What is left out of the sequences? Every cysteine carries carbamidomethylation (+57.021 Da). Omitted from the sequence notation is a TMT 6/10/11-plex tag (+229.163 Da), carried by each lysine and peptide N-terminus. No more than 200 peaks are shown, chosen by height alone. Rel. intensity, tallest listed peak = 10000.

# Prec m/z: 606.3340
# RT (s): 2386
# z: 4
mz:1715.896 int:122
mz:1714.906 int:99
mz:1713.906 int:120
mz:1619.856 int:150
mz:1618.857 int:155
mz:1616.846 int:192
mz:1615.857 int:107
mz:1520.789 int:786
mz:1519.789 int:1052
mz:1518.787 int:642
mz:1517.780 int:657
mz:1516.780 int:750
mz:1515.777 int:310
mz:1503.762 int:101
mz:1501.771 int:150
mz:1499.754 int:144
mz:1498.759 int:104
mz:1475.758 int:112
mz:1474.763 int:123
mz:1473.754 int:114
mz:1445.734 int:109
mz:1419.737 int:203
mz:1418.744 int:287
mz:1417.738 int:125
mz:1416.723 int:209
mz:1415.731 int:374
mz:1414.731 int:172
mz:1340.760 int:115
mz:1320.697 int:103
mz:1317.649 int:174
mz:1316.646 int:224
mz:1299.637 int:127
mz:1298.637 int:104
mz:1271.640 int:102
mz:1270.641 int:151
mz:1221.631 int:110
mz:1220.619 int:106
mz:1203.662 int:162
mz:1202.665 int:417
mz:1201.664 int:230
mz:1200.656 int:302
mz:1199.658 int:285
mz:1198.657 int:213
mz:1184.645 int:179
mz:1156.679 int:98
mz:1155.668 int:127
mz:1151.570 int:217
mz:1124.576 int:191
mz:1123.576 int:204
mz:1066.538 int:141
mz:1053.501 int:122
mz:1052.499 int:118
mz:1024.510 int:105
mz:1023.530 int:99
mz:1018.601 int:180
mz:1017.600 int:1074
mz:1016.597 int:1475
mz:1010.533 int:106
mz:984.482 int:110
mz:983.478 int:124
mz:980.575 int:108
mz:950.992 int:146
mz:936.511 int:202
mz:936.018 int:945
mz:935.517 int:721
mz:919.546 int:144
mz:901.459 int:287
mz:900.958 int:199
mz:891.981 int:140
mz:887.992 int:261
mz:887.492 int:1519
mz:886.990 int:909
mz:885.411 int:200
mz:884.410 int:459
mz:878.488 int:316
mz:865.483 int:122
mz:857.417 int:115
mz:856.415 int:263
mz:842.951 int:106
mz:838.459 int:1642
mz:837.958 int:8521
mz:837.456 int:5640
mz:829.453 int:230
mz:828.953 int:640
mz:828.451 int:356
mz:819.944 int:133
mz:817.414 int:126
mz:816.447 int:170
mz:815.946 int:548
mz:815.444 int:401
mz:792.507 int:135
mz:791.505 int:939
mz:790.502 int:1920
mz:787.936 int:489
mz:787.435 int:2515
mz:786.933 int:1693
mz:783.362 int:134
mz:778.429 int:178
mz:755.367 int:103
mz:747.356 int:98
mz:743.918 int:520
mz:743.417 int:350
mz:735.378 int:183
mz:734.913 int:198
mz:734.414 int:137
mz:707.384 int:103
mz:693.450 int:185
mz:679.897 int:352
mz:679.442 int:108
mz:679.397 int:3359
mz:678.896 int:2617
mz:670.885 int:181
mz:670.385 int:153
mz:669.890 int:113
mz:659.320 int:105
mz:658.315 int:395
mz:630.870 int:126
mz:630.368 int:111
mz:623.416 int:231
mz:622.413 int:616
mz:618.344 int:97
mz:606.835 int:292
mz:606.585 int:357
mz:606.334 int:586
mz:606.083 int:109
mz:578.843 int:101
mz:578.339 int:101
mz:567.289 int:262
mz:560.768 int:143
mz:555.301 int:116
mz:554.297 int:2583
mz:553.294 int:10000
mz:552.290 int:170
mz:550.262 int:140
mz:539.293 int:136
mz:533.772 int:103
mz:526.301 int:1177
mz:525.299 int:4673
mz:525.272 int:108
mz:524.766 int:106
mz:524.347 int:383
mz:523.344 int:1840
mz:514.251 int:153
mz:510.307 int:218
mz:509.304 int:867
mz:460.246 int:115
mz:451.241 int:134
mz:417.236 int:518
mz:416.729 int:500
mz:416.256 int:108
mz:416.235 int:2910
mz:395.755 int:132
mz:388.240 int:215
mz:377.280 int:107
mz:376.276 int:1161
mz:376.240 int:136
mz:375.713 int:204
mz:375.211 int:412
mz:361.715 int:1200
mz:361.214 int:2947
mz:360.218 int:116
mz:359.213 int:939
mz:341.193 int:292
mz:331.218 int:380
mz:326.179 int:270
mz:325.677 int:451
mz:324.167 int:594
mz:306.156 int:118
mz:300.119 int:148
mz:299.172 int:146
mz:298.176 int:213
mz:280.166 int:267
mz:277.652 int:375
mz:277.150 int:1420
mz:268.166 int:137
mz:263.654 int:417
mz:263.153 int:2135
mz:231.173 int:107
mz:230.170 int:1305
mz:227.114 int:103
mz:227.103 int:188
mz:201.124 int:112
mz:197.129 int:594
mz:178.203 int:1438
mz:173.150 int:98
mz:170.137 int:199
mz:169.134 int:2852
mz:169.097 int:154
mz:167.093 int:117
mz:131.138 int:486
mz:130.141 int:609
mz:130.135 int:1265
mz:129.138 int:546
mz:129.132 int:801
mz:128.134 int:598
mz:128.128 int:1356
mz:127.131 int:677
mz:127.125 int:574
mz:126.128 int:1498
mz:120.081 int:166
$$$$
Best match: EGHPVTSEPSRPEPAVFK
How sure: 0.99
Error: +0.4 ppm
Share of listed intensity explained: 76%
Backbone bonds with an ion: 16 of 17
Source protein: Thiosulfate sulfurtransferase (Tst, P52196)
Position in protein: 137-154
Order not fixed by the main ion series: S10-R11
Marked peaks: 120.08 -> Imm-F | 126.13 -> reporter | 127.13 -> reporter | 127.13 -> reporter | 128.13 -> reporter | 128.13 -> reporter | 129.13 -> reporter | 129.14 -> reporter | 130.14 -> reporter | 130.14 -> reporter | 131.14 -> reporter | 169.10 -> int(PA) | 169.13 -> int(PV-CO) | 170.14 -> int(PV-CO) isotope | 197.13 -> int(PV) | 201.12 -> int(VT) | 227.10 -> int(EP) | 230.17 -> whole tag | 231.17 -> whole tag isotope | 268.17 -> int(PAV) | 277.15 -> b3^2+ | 277.65 -> b3^2+ isotope | 280.17 -> int(PVT-H2O) | 298.18 -> int(PVT) | 325.68 -> b4^2+ | 326.18 -> b4^2+ isotope | 331.22 -> a1 | 341.19 -> int(PSR) | 359.21 -> b1 | 360.22 -> b1 isotope | 375.21 -> b5^2+ | 375.71 -> b5^2+ isotope | 376.28 -> y1 | 377.28 -> y1 isotope | 388.24 -> a2 | 395.76 -> y5^2+ | 416.24 -> b2 | 416.73 -> b6-H2O^2+ | 417.24 -> b2 isotope | 460.25 -> b7-H2O^2+ | 514.25 -> int(PVTSE) | 523.34 -> y2 | 524.35 -> y2 isotope | 524.77 -> b8-H2O^2+ | 525.27 -> b8-H2O^2+ isotope | 525.30 -> a3 | 526.30 -> a3 isotope | 533.77 -> b8^2+ | 553.29 -> b3 | 554.30 -> b3 isotope | 555.30 -> b3 2nd isotope | 567.29 -> int(PSRPE) | 578.34 -> y8-NH3^2+ | 578.84 -> y8-NH3^2+ isotope | 606.33 -> prec^4+ | 606.59 -> prec^4+ isotope | 606.84 -> prec^4+ 2nd isotope | 622.41 -> y3 | 623.42 -> y3 isotope | 630.37 -> y9^2+ | 630.87 -> y9^2+ isotope | 669.89 -> y10-H2O^2+ | 670.39 -> y10-NH3^2+ | 670.89 -> y10-NH3^2+ isotope | 678.90 -> y10^2+ | 679.40 -> y10^2+ isotope | 679.90 -> y10^2+ 2nd isotope | 693.45 -> y4 | 734.41 -> y11-H2O^2+ | 734.91 -> y11-H2O^2+ isotope | 743.42 -> y11^2+ | 743.92 -> y11^2+ isotope | 786.93 -> y12^2+ | 787.44 -> y12^2+ isotope | 787.94 -> y12^2+ 2nd isotope | 790.50 -> y5 | 791.51 -> y5 isotope | 792.51 -> y5 2nd isotope | 828.45 -> y13-H2O^2+ | 828.95 -> y13-H2O^2+ isotope | 829.45 -> y13-H2O^2+ 2nd isotope | 837.46 -> y13^2+ | 837.96 -> y13^2+ isotope | 838.46 -> y13^2+ 2nd isotope | 886.99 -> y14^2+ | 887.49 -> y14^2+ isotope | 887.99 -> y14^2+ 2nd isotope | 900.96 -> b15^2+ | 901.46 -> b15^2+ isotope | 919.55 -> y6 | 935.52 -> y15^2+ | 936.02 -> y15^2+ isotope | 1016.60 -> y7 | 1017.60 -> y7 isotope | 1018.60 -> y7 2nd isotope | 1066.54 -> b8 | 1155.67 -> y8-NH3 | 1156.68 -> y8-NH3 isotope

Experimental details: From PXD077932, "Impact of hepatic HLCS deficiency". In terms of species, the sample is from Mus musculus. Sample details: run type: fraction series; material: liver; genotype: Hlcs floxed; time: 24 h fasted; tmt mix: eGFP-injected control and iCre-injected Hlcs liver knockout; fraction: 16. The proteins were cleaved with trypsin. These are HCD spectra acquired on Orbitrap Fusion Lumos.